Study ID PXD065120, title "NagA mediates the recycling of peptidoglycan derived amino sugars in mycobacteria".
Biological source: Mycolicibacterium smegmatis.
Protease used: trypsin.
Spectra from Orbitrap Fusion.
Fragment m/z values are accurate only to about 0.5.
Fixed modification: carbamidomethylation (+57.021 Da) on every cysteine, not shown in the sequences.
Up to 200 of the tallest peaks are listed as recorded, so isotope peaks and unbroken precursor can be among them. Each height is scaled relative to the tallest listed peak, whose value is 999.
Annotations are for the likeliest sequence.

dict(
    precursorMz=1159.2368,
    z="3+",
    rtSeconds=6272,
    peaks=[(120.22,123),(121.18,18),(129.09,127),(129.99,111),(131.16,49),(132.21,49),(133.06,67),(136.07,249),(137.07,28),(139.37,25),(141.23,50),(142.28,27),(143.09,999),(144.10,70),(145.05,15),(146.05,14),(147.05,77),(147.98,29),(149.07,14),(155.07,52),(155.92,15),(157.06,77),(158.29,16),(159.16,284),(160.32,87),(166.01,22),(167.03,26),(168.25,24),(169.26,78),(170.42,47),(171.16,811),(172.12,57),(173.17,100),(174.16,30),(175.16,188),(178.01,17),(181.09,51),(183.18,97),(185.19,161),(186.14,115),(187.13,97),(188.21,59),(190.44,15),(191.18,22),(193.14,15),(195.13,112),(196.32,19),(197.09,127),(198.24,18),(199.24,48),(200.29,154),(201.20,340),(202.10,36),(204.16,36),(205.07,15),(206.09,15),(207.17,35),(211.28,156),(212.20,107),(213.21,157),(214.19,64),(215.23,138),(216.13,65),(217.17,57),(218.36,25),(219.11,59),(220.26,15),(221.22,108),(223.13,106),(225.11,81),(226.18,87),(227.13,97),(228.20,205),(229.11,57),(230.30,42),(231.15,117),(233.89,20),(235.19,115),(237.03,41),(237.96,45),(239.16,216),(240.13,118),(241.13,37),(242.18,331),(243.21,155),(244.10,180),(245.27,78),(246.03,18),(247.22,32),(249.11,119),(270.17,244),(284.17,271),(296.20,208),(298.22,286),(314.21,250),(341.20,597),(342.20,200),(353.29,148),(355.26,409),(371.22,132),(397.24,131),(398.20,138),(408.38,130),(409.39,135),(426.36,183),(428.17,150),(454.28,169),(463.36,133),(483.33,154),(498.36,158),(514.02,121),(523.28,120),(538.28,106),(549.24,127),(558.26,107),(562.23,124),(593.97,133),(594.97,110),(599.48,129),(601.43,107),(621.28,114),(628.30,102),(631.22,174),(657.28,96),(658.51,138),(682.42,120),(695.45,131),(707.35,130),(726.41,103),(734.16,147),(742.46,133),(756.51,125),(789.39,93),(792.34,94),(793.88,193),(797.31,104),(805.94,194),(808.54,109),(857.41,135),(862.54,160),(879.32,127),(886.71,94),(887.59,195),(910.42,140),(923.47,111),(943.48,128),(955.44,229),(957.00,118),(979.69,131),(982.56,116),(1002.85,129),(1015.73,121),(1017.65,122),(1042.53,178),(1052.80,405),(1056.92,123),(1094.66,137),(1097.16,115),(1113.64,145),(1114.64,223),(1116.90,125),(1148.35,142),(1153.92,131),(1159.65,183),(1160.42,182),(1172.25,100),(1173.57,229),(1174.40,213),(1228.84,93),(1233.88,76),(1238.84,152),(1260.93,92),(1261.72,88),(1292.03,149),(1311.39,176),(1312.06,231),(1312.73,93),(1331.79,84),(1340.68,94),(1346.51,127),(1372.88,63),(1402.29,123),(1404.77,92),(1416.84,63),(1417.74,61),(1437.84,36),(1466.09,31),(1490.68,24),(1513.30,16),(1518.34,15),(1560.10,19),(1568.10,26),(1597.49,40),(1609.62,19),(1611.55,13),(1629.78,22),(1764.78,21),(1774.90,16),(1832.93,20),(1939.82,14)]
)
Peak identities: Imm-F at 120.22 | y1-18 at 129.09 | Imm-Y at 136.07 | a2 at 143.09 | y1 at 147.05 | Imm-W at 159.16 | b2 at 171.16 | b3 at 284.17 | b4 at 341.20 | b5 at 454.28 | y4-17 at 562.23 | y5 at 707.35 | y6 at 808.54 | y7 at 955.44 | y9 at 1113.64 | y18^2+ at 1116.90 | y21^2+ at 1311.39 | y26^2+ at 1568.10 | y15-18 at 1832.93
Top hit: AVLGLGTGWFELEHDQLGYEFGTFTQRFEK [confident, 99%]
Chemical formula: C162H231N39O47; Theoretical neutral mass: 3474.6885 Da; Mass error: +0.0 ppm; Matched intensity: 20%; Source protein: Luciferase-like oxidoreductase (MSMEI_3535, I7FMR4); Taxon: Mycolicibacterium smegmatis; Precursor neutral mass: 3474.689 Da; Order not shown by the fragments: A1-V2, G6-W9, F10-L12, E13-F21, G22-T23, Q26-E29